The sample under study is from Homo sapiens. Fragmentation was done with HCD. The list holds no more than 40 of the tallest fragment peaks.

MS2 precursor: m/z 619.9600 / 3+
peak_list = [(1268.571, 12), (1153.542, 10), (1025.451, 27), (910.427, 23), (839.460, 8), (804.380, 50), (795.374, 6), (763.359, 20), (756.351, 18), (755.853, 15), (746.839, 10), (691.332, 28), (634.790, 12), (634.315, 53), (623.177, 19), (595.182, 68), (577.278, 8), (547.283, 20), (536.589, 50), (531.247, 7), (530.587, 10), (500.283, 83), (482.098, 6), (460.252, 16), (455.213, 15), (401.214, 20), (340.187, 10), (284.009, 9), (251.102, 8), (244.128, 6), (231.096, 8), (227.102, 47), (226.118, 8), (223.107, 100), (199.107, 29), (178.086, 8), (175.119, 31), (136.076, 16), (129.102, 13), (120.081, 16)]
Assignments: imm(F) (120.081); imm(Y) (136.076); y1 (175.119); PE-CO internal (199.107); a2 (223.107); PE internal (227.102); DK internal (244.128); b2 (251.102); PEI internal (340.187); PEID internal (455.213); y4 (460.252); y14^3 (536.589); y5 (547.283); y10^2 (577.278); y6 (634.315); y11^2 (634.790); y12^2 (691.332); y13^2 (755.853); y13^2 13C (756.351); y7 (763.359); y14-H2O^2 (795.374); y14^2 (804.380); y8 (910.427); y9 (1025.451); y10 (1153.542); y11 (1268.571)
Best hit: SYPEIDKDFESSGLDR - probable, 90%
Modified residues: none; Chemical formula: C80H120N20O31; Calculated mass: 1856.8428 Da; Precursor error: +8.2 ppm; Matched intensity: 70%; Bond coverage: 12 of 15; Organism: Homo sapiens; Observed mass: 1856.858 Da; Order taken from the database: S1-Y2, G13-D15